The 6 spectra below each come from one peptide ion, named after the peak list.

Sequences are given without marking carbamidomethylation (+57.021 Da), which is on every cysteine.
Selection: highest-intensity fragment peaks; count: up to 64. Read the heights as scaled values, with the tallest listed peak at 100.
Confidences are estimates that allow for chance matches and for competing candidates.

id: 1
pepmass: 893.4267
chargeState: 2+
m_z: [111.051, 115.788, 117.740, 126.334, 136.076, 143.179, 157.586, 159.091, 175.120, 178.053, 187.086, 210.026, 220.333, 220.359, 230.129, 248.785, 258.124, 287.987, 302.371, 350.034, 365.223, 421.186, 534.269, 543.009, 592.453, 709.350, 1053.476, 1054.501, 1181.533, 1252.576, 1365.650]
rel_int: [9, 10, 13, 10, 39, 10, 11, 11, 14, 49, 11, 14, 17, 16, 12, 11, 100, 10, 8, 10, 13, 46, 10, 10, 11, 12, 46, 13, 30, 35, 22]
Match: AWYLAQGGTEEELYR
Match confidence: 99%
Matched intensity: 60%
Fragment ions: [(136.076, "immonium Y"), (159.091, "immonium W"), (175.120, "y1"), (230.129, "a2"), (258.124, "b2"), (421.186, "b3"), (534.269, "b4"), (709.350, "y5"), (1053.476, "y9"), (1181.533, "y10"), (1252.576, "y11"), (1365.650, "y12")]

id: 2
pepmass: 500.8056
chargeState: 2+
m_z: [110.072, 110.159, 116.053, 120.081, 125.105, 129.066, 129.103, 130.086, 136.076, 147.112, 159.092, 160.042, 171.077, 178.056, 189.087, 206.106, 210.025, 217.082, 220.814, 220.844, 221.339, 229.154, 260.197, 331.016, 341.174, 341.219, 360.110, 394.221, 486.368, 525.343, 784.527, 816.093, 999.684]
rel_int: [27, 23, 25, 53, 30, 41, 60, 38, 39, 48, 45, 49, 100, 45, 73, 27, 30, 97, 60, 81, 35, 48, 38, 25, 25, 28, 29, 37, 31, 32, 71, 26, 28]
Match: TDANLLLLK
Match confidence: 98%
Matched intensity: 34%
Fragment ions: [(129.103, "y1-H2O"), (130.086, "y1-NH3"), (147.112, "y1"), (189.087, "a2"), (217.082, "b2"), (260.197, "y2"), (341.219, "int. NLL"), (486.368, "y4"), (784.527, "y7")]

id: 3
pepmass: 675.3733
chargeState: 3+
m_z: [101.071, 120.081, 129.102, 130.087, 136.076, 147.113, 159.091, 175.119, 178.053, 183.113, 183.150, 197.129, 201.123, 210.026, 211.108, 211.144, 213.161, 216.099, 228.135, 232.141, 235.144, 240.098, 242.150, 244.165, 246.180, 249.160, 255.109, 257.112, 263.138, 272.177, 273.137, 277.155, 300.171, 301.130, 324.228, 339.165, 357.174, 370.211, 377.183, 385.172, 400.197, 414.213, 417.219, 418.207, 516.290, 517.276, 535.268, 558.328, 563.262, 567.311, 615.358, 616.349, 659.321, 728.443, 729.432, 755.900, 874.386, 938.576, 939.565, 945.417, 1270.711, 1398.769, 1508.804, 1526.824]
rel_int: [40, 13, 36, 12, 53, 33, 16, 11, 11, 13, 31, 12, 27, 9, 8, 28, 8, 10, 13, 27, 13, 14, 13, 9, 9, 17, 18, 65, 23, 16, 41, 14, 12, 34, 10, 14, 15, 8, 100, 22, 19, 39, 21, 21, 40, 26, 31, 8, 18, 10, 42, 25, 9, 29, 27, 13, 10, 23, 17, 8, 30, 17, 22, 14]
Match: EVDKIAQSGGTPLLVVANGR
Match confidence: 90%
Matched intensity: 25%
Fragment ions: [(101.071, "immonium Q"), (175.119, "y1"), (201.123, "a2"), (211.108, "b2-H2O"), (216.099, "int. GGT"), (232.141, "y2"), (324.228, "int. PLL"), (400.197, "y4-NH3"), (417.219, "y4"), (516.290, "y5"), (535.268, "b11-NH3 2+"), (567.311, "b5-H2O"), (615.358, "y6"), (728.443, "y7"), (938.576, "y9")]

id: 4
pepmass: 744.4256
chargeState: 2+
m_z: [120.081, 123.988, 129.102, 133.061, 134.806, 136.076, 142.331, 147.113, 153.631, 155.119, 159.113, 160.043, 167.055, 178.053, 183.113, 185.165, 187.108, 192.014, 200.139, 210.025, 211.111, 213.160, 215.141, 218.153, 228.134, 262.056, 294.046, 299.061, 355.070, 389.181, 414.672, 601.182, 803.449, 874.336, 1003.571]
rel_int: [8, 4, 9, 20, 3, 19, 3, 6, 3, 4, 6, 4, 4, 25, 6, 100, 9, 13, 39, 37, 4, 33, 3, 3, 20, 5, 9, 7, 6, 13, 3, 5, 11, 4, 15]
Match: NLTGVSISSLANIAK
Match confidence: 90%
Matched intensity: 23%
Fragment ions: [(129.102, "y1-H2O"), (147.113, "y1"), (200.139, "a2"), (211.111, "b2-NH3"), (218.153, "y2"), (228.134, "b2"), (803.449, "y8"), (1003.571, "y10")]

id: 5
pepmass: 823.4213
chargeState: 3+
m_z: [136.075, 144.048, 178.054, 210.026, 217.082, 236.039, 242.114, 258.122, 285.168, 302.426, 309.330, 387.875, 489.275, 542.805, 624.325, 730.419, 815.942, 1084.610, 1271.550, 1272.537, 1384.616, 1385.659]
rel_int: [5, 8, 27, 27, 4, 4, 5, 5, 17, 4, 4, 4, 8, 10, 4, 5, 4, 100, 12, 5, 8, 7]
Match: RQPGGQSTQDSELPSGLQLGTGVR
Match confidence: 90%
Matched intensity: 60%
Fragment ions: [(217.082, "int. SE"), (242.114, "int. PSG"), (285.168, "b2"), (489.275, "y5"), (542.805, "y11 2+"), (624.325, "b6"), (730.419, "y7"), (1084.610, "y11"), (1271.550, "b12")]

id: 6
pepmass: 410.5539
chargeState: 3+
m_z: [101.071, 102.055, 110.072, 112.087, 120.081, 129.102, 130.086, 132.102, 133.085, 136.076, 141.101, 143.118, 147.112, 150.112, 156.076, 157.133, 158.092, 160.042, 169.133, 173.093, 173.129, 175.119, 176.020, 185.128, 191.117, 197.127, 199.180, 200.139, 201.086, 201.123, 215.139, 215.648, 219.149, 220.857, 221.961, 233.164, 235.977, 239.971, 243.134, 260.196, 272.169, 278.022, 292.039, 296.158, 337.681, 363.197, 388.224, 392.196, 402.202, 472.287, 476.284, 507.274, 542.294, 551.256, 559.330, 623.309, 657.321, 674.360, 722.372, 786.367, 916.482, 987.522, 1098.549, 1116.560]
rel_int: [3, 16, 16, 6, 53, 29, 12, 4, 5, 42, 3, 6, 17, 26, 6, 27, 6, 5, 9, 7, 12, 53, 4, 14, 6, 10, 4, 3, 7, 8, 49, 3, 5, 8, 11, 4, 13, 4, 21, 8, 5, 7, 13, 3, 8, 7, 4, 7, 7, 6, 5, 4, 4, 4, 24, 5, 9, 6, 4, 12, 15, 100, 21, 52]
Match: LEALEDEVRR
Match confidence: 99%
Matched intensity: 52%
Fragment ions: [(102.055, "immonium E"), (112.087, "immonium R-NH3"), (157.133, "int. AL-CO"), (158.092, "y1-NH3"), (173.093, "int. EA-CO"), (175.119, "y1"), (185.128, "int. AL"), (201.086, "int. EA"), (215.139, "a2"), (215.648, "y3 2+"), (243.134, "b2"), (296.158, "b3-H2O"), (337.681, "y5 2+"), (402.202, "y6 2+"), (559.330, "y4"), (674.360, "y5"), (786.367, "y6-NH3"), (916.482, "y7"), (987.522, "y8"), (1098.549, "y9-H2O"), (1116.560, "y9")]

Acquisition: The digestion used trypsin. Spectrometer: Orbitrap Fusion. Charge deconvolution was applied to those fragments whose charge was readable.